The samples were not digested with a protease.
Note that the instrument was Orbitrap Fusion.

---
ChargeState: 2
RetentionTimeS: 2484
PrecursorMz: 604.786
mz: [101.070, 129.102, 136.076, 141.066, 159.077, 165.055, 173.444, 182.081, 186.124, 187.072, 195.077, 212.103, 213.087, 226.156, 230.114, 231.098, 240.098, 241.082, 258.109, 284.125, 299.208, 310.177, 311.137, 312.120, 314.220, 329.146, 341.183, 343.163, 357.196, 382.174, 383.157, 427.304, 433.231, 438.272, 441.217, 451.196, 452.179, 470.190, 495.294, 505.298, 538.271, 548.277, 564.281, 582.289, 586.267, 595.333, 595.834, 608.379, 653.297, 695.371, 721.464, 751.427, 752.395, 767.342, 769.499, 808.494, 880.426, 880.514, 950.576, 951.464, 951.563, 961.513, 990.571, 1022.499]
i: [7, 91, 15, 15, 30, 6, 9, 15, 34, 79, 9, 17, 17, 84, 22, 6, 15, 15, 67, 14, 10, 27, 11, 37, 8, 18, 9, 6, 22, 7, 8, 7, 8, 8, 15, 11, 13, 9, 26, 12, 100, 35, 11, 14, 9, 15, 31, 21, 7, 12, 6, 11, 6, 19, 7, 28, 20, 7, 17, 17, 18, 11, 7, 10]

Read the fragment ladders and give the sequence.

With m/z 604.786 and charge 2+, the precursor has a neutral mass of 1207.557 Da.

y ladder as read from the C-terminus, with water plus a proton (19.018) as the base:
y1 182.081: +163.063 = Y
y3 441.217: +259.136 = a gap that could be K + M
y4 538.271: +97.054 = P
y5 653.297: +115.026 = D
y6 767.342: +114.045 = N
y7 880.426: +113.084 = L/I
y8 951.464: +71.038 = A
y9 1022.499: +71.035 = A
The last y ion falls 186.07 short of MH+, which corresponds to a gap that could be W, or A + D, or E + G

b ladder (N-terminus first), start = proton (1.007):
b(n) 187.072: +186.065 = a gap that could be W, or A + D, or E + G
b(n) 258.109: +71.037 = A
b(n) 329.146: +71.037 = A

These steps get as far as [186.065]AALNDP[259.136]Y, leaving the gaps open. Leu and Ile weigh the same, so both are written L.

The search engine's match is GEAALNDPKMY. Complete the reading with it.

186.065 Da is GE, whose residues add up to 186.064.
259.136 Da is KM, whose residues add up to 259.135.
Total: 1207.554 Da calculated, 1207.557 Da from the precursor.

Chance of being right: 0.99
Interpreted peaks:
182.081	y1+
441.217	y3+
538.271	y4+
653.297	y5+
767.342	y6+
880.426	y7+
951.464	y8+
1022.499	y9+
187.072	b2+
258.109	b3+
329.146	b4+
240.098	b3-H2O+
311.137	b4-H2O+
159.077	a2+
230.114	a3+
341.183	internal DPK
343.163	internal LND
357.196	internal PKM
136.076	Y immonium
Another precursor seems to contribute: QEAASLLGKKY (2+, m/z 604.34): y2+ 310.177, y3+ 438.272, y4+ 495.294, y5+ 608.379, y6+ 721.464, y7+ 808.494